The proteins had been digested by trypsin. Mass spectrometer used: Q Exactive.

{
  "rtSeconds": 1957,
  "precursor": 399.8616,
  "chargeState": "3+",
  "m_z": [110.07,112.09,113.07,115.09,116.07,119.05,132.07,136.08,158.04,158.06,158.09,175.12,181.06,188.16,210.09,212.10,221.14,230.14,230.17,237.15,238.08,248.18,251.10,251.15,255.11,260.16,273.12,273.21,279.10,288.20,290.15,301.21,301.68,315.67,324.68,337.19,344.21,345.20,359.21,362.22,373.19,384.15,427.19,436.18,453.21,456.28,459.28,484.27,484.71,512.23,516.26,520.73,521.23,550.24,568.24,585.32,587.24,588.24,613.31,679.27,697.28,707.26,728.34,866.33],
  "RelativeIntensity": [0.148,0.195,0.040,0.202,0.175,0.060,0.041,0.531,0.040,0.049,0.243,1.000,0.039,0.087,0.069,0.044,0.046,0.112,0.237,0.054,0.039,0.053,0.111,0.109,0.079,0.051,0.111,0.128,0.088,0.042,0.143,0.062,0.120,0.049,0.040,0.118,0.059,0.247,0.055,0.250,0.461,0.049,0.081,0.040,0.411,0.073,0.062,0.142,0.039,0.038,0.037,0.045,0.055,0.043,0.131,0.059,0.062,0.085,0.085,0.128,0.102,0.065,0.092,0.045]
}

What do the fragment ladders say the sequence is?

Neutral precursor mass: 1196.563 Da, from m/z 399.8616 at charge 3+.

The y-ion series, read from the C-terminus, with a start of 19.018 (water plus a proton):
y1 175.12: +156.10 = R
y2 290.15: +115.03 = D
y3 453.21: +163.06 = Y
y4 568.24: +115.03 = possibly D
y5 697.28: +129.04 = E
Interval from the last y ion to the full peptide (MH+): 500.29 = a gap that could be D + R, after taking off the terminal +229.16

These singly charged ions give only part of the sequence: [500.29]E[115.03]YDR.

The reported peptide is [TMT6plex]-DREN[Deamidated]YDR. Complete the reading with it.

- [TMT6plex]-DR: calculated 500.291, observed 500.29
- N[Deamidated]: calculated 115.027, observed 115.03
Its calculated mass is 1196.562 Da, and the precursor gives 1196.563.

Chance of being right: 99%
Annotated peaks:
y1+ 175.12
y2+ 290.15
y3+ 453.21
y4+ 568.24
y5+ 697.28
y6++ 427.19
b1+ 345.20
b2++ 251.15
b3++ 315.67
b4++ 373.19
b6++ 512.23
y1-NH3+ 158.09
y2-NH3+ 273.12
y3-NH3+ 436.18
y5-H2O+ 679.27
b2-NH3+ 484.27
b3-NH3+ 613.31
b4-NH3+ 728.34
internal N[Deamidated]Y-CO 251.10
internal N[Deamidated]Y 279.10
Imm-R-NH3 112.09
Imm-Y 136.08
tag ion 230.17